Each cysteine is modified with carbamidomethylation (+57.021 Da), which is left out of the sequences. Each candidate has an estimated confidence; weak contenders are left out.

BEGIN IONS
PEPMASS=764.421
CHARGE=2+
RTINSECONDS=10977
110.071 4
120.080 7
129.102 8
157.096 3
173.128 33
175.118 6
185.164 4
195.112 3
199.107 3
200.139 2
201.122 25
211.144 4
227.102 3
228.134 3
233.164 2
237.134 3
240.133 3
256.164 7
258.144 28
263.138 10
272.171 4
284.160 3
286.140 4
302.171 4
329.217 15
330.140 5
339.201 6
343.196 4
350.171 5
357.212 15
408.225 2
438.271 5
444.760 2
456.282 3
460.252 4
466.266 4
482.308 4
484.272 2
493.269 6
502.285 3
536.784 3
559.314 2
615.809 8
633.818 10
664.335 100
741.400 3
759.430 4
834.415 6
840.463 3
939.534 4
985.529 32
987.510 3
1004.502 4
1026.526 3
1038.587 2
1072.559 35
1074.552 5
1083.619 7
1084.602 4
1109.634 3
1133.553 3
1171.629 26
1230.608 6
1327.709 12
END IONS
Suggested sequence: TVGVVSPESLVSTPR, probability 0.99
Modified residues: none | Molecular formula: C66H114N18O23 | Calculated mass: 1526.8304 Da | Explained intensity: 55% | Bond coverage: 10 of 14 | Protein: Anillin (ANLN, Q9NQW6)
Annotated peaks:
mz,ion
129.102,int. VG-CO
157.096,int. VG
173.128,a2
175.118,y1
199.107,int. TP
201.122,b2
227.102,int. PE
240.133,b3-H2O
256.164,int. VGV
258.144,b3
272.171,y2
284.160,int. VSP
286.140,int. STP
329.217,a4
339.201,b4-H2O
343.196,int. GVVS
357.212,b4
438.271,b5-H2O
456.282,b5
460.252,y4
493.269,y9 2+
536.784,y10 2+
559.314,y5
759.430,y7
985.529,y9
1072.559,y10
1171.629,y11
1327.709,y13

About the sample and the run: Derived from Homo sapiens. Sample conditions: strain: K562; treatment: none (nuclear proteome); extract: nuclear extract, FASP digest; method: label-free, SAX fractionation; fraction: SAX pH 11. Fragmentation | HCD.